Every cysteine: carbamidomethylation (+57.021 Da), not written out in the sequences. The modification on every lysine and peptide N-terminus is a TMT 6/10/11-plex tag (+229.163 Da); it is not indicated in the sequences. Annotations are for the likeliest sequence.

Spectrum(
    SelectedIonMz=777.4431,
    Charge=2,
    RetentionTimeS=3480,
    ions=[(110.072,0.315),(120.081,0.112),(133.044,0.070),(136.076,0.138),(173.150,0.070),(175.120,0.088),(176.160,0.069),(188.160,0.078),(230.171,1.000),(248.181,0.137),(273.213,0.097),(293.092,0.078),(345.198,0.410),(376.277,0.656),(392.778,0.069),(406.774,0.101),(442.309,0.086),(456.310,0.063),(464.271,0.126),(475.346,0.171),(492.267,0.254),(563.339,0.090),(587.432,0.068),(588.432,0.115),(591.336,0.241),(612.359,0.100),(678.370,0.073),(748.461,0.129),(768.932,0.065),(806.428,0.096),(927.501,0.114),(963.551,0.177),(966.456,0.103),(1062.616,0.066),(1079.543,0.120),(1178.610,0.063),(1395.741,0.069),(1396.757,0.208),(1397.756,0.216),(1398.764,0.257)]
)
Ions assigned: {"376.277": "y1", "475.346": "y2", "588.432": "y3", "748.461": "y4", "963.551": "y6", "1062.616": "y7", "345.198": "b1", "492.267": "b2", "591.336": "b3", "678.370": "b4", "806.428": "b5", "966.456": "b6", "1079.543": "b7", "1178.610": "b8", "464.271": "a2", "563.339": "a3", "768.932": "parent-NH3^2+", "120.081": "Imm-F", "133.044": "Imm-C(cam)", "230.171": "intact tag"}
Top candidate: DFVSQCLVK
Probability: 99%
Not ruled out: n/a
Mods: only the fixed ones | Calculated monoisotopic mass: 1552.8689 Da | Error: +1.8 ppm | Intensity explained: 63% | Bonds covered: 8 of 8

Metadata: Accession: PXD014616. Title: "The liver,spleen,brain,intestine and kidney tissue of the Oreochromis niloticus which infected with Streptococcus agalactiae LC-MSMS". The sample is from Oreochromis niloticus niloticus. The sample: fraction: 5. The proteins had been digested by trypsin. Run on Q Exactive, fragmented with HCD.